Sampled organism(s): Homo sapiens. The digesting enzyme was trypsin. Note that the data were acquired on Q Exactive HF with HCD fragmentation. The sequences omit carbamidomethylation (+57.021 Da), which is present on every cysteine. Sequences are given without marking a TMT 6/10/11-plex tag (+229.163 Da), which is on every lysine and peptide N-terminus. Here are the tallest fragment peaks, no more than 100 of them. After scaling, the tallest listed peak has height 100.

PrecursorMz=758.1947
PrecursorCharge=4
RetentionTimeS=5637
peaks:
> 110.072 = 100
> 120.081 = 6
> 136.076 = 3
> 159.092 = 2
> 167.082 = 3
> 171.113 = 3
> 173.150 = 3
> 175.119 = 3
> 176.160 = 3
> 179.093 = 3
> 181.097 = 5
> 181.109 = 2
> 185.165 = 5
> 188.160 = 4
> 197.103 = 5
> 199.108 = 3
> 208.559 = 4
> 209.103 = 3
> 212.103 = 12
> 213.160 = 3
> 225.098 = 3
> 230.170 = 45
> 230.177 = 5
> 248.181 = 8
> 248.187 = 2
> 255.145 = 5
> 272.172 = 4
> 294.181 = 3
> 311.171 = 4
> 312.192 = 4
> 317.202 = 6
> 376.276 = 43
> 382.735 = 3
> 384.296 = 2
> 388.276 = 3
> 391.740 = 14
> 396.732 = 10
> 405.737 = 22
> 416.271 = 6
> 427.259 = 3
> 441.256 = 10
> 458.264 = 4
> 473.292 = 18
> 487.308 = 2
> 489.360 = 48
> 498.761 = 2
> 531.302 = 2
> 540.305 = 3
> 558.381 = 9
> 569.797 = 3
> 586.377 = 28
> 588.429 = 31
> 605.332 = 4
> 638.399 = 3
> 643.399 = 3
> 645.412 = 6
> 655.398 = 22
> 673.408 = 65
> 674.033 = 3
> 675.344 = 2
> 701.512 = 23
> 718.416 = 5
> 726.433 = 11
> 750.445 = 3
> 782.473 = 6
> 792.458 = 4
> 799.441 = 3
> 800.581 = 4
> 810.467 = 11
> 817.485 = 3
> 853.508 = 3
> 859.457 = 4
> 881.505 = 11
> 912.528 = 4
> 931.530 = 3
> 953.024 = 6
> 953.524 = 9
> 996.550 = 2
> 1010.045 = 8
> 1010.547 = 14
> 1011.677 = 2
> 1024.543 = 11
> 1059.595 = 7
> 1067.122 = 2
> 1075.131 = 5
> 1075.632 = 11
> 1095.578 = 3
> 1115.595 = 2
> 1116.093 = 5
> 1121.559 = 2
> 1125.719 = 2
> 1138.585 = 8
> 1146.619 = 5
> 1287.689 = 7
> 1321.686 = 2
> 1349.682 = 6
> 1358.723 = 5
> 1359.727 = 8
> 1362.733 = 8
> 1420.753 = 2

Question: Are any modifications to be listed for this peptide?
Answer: Modifications to report: none.

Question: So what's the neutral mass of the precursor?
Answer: 3028.750 Da. Working: subtract the proton mass 1.00728 from the m/z, then multiply by 4.

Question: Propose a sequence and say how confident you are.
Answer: SVGLSHAPTLLGRPSSDNPNVLVLK
Conf.: confident, 99%

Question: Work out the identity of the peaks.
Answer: 110.072 imm. H, 171.113 internal-GL, 181.097 internal-PT-18, 181.109 internal-HA-28, 185.165 internal-VL-28, 197.103 internal-SH-28, 199.108 internal-PT, 209.103 internal-HA, 212.103 internal-NP, 213.160 internal-VL, 225.098 internal-SH, 230.170 tag ion, 294.181 internal-PTL-18, 311.171 internal-PNV, 312.192 internal-PTL, 317.202 b1, 376.276 y1, 388.276 a2, 396.732 b6-18^2+, 405.737 b6^2+, 416.271 b2, 441.256 b7^2+, 473.292 b3, 489.360 y2, 531.302 b9-18^2+, 540.305 b9^2+, 558.381 a4, 586.377 b4, 588.429 y3, 638.399 internal-PTLLGR, 645.412 a5, 655.398 b5-18, 673.408 b5, 701.512 y4, 782.473 a6, 792.458 b6-18, 800.581 y5, 810.467 b6, 853.508 a7, 881.505 b7, 953.024 b17^2+, 953.524 b17^2+ isotope, 1010.045 b18^2+, 1010.547 b18^2+ isotope, 1011.677 y7, 1075.131 y18^2+, 1075.632 y18^2+ isotope, 1115.595 b20^2+, 1116.093 b20^2+ isotope, 1125.719 y8
Likely co-fragmented peptide: PMFIVNTNVPR (2+), giving 175.119 y1, 272.172 y2, 458.264 b2, 605.332 b3, 718.416 b4, 799.441 y7, 817.485 b5, 912.528 y8, 931.530 b6, 1059.595 y9, 1146.619 b8